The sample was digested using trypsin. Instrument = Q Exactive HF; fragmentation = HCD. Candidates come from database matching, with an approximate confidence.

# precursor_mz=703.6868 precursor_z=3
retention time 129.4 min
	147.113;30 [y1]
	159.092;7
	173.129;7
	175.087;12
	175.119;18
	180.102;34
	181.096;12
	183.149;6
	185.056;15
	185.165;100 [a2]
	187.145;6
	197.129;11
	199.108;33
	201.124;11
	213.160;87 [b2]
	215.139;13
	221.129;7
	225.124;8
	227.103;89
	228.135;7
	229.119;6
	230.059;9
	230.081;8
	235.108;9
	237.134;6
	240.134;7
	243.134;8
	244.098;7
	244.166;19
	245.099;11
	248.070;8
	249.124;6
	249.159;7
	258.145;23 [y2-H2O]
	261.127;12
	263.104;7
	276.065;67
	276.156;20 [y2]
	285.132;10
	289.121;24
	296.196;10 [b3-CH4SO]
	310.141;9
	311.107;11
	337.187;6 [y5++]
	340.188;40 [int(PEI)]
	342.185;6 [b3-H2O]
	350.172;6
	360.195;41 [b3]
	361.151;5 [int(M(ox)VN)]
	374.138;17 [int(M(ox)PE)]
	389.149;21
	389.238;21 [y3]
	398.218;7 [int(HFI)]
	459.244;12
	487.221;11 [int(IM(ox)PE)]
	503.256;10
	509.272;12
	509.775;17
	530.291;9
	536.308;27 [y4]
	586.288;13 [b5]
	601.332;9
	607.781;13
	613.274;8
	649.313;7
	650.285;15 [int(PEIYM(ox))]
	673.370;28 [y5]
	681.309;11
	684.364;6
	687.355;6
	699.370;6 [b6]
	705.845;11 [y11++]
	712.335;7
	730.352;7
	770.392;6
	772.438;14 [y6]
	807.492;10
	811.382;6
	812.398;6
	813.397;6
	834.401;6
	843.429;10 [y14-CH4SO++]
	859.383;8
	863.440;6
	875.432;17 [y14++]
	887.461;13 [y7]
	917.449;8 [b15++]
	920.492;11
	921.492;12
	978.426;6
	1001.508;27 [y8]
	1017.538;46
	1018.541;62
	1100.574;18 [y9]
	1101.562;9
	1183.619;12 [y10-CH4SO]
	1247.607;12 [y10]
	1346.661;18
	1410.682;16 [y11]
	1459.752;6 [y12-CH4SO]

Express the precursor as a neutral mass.
It comes to 2108.039 Da, via (m/z − 1.00728) × 3.

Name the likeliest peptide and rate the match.
VIM(ox)PEIYM(ox)VNDVHFIEK
Probability correct: 99%

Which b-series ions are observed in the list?
b2, b3, b5, b6 and b15.